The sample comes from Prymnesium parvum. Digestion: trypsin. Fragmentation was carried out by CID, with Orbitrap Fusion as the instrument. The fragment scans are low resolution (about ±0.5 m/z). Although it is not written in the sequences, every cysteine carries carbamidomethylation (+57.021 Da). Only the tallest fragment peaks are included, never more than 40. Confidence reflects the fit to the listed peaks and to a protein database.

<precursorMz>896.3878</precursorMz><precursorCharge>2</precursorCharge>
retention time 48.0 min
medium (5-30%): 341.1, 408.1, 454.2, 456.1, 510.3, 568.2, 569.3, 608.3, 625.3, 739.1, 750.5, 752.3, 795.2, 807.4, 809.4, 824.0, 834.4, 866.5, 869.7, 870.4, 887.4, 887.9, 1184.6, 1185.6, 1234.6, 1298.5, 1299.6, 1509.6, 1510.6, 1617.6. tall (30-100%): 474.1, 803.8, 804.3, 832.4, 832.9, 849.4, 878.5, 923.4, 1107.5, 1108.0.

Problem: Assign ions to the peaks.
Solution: y4 (510.3), b8 (608.3), y8 (752.3), y19^2 (803.8), y9 (809.4), y20^2 (832.4), y10-NH3 (849.4), y10 (866.5), p-H2O^2 (887.4), y11 (923.4), y14 (1184.6), y16 (1298.5), y16 isotope (1299.6), y18 (1509.6), y18 isotope (1510.6), b21 (1617.6)

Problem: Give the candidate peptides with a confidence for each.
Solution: GAGPPNGGGGFGGGGGGAYGDR
Match confidence: 0.99

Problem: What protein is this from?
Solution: Cysteinyl-tRNA ligase anticodon binding domain-containing protein (AB1Y20_023427, A0AB34JGZ5), residues 422 to 443.

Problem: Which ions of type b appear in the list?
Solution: b8 and b21.